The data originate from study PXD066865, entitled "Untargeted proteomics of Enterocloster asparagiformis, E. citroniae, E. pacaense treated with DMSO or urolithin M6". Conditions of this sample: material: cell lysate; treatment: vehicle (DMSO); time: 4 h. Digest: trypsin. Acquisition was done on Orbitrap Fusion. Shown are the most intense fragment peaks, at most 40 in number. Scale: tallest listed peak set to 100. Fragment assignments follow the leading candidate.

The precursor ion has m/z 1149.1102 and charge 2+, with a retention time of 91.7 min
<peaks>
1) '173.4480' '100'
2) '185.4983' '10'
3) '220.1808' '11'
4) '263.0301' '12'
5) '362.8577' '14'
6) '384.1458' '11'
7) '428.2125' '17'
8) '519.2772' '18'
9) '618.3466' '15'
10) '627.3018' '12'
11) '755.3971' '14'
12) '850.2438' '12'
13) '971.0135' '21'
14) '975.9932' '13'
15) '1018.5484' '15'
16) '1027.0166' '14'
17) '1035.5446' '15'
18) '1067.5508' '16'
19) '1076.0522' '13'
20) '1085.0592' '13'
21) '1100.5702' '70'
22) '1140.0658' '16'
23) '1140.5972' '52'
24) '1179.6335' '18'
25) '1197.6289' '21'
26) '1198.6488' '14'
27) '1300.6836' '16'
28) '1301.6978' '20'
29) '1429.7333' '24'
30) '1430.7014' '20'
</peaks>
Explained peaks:
mz,ion
519.2772,y5
618.3466,y6
755.3971,y7
1100.5702,y10
1300.6836,y12
1429.7333,y13
971.0135,y18++
1035.5446,y19++
428.2125,b4
627.3018,b6
1197.6289,b11
975.9932,b18++
1076.0522,b20++
1027.0166,y19-NH3++
1179.6335,b11-H2O
1067.5508,b20-NH3++
1140.5972,precursor-NH3++
1301.6978,y12 13C
Proposed sequence: NIEAAQLKETVPTFHVGDTVK
Conf.: secure, 99%
Modified residues: none; Precursor mass error: -0.2 ppm; Explained intensity: 61%; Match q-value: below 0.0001; Source protein: Large ribosomal subunit protein bL19 (rplS, A0ABV1DG96); Protein positions: 7-27; Measured neutral mass: 2296.206 Da; Order taken from the database: N1-I2, A5-Q6, L7-K8, T10-V11, P12-F14, G17-D18, T19-V20